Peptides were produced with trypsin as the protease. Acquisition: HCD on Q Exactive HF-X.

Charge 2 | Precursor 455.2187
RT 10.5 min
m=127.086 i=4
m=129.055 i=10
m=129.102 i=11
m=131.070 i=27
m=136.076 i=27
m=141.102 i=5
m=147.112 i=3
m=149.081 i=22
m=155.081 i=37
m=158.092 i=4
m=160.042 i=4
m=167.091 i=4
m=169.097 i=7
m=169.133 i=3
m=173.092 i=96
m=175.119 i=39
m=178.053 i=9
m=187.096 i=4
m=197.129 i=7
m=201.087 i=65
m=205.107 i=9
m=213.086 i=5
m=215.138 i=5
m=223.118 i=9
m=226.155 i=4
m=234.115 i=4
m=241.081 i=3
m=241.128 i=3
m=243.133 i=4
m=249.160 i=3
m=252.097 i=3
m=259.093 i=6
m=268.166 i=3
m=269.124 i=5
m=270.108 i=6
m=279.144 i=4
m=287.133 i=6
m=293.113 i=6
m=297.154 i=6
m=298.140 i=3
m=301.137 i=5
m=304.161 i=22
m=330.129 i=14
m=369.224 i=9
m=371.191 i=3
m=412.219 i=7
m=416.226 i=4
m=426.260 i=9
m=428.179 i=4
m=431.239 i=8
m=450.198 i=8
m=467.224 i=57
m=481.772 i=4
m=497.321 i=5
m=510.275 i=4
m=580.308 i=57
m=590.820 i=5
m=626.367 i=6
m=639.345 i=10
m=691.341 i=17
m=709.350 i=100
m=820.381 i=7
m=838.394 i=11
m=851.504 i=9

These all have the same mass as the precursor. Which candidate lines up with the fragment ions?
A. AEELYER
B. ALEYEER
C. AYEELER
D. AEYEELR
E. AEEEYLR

A, AEELYER.

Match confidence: confident, 99%
Explained peaks: [(136.076, "immonium Y"), (158.092, "y1-NH3"), (173.092, "a2"), (175.119, "y1"), (201.087, "b2"), (215.138, "int EL-CO"), (241.081, "int EE-H2O"), (243.133, "int EL"), (259.093, "int EE"), (287.133, "y2-NH3"), (293.113, "int YE"), (304.161, "y2"), (330.129, "b3"), (450.198, "y3-NH3"), (467.224, "y3"), (580.308, "y4"), (691.341, "y5-H2O"), (709.350, "y5"), (820.381, "y6-H2O"), (838.394, "y6")]